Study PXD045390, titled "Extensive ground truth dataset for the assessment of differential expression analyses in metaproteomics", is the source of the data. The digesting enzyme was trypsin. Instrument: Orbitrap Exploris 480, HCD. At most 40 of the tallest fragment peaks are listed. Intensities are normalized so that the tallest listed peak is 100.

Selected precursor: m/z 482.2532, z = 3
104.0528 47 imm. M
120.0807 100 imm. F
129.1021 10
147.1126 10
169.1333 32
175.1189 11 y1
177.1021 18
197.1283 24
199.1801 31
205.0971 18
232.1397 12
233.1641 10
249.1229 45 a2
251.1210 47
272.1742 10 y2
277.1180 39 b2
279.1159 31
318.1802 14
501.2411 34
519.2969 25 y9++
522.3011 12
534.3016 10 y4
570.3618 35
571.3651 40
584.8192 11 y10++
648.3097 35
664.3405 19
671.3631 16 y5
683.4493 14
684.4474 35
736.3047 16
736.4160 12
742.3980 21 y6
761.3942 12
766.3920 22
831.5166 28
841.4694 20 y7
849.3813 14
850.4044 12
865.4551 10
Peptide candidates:
1. FEMPVVAHVYPR (prob. 99%)
PTMs: none; Theoretical neutral mass: 1443.7333 Da; Explained intensity: 37%; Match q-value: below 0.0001